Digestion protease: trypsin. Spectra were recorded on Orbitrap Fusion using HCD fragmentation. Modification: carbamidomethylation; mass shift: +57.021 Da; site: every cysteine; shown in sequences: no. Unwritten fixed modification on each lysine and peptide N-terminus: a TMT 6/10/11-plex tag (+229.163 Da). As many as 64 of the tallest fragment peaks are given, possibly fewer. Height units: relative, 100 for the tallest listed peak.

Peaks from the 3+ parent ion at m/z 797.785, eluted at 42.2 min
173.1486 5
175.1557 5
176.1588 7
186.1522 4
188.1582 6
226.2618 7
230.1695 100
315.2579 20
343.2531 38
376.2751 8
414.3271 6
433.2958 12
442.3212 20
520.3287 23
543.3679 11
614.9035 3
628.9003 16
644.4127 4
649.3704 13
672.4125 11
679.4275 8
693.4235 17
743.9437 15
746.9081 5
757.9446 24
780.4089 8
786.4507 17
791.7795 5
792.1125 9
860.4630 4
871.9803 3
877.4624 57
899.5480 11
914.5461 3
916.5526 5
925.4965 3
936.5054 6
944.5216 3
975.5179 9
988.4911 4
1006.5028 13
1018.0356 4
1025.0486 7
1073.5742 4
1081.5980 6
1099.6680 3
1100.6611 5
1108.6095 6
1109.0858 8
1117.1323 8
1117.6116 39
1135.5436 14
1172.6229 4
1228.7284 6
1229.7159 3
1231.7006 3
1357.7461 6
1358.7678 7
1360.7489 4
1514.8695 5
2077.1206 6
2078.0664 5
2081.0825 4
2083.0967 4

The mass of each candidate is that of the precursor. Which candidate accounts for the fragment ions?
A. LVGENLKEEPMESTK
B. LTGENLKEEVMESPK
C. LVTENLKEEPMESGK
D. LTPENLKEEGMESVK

Option: C; peptide: LVTENLKEEPMESGK.

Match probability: 99%
Peak labels: 230.1695 [tag ion]; 315.2579 [a(1)]; 343.2531 [b(1)]; 376.2751 [y(1)]; 414.3271 [a(2)]; 433.2958 [y(2)]; 442.3212 [b(2)]; 520.3287 [y(3)]; 543.3679 [b(3)]; 628.9003 [b(7)^2]; 644.4127 [a(4)]; 649.3704 [y(4)]; 672.4125 [b(4)]; 693.4235 [b(8)^2]; 746.9081 [y(9)^2]; 757.9446 [b(9)^2]; 780.4089 [y(5)]; 786.4507 [b(5)]; 791.7795 [prec-H2O^3]; 792.1125 [prec-NH3^3]; 860.4630 [y(11)^2]; 871.9803 [b(11)^2]; 877.4624 [y(6)]; 899.5480 [b(6)]; 936.5054 [b(12)^2]; 975.5179 [y(13)^2]; 988.4911 [y(7)-H2O]; 1006.5028 [y(7)]; 1025.0486 [y(14)^2]; 1135.5436 [y(8)]; 1514.8695 [b(9)]